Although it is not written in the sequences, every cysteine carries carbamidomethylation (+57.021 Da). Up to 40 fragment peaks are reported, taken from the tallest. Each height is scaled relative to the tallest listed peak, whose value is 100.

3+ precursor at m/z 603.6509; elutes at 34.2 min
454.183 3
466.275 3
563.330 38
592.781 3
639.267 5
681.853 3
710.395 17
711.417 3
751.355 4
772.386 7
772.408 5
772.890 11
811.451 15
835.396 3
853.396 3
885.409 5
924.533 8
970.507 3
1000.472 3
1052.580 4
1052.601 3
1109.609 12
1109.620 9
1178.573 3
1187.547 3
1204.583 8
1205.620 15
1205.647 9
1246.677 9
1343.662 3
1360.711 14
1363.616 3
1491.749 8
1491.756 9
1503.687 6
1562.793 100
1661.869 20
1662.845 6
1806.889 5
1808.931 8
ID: FVAMNHGQLTFPYKR
Probability: 0.99
Chemical formula: C84H125N23O20S | Share of listed intensity explained: 69% | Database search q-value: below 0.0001 | Protein's organism: Chryseobacterium nematophagum | Measured neutral mass: 1807.931 Da | Order taken from the database: Y13-R15
Fragment matches:
466.275 → y3
563.330 → y4
710.395 → y5
772.890 → y13-H2O²⁺
811.451 → y6
885.409 → b8
924.533 → y7
1052.580 → y8
1109.609 → y9
1246.677 → y10
1343.662 → b12
1360.711 → y11
1491.756 → y12
1562.793 → y13
1661.869 → y14
1808.931 → p

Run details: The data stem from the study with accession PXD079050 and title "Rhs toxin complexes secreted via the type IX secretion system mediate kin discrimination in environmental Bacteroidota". The origin of the sample is Chryseobacterium nematophagum. Sample details: material: culture supernatant (secreted proteins); time: overnight culture; extract: TCA precipitation. Protease for the digest: trypsin. Instrument: timsTOF HT.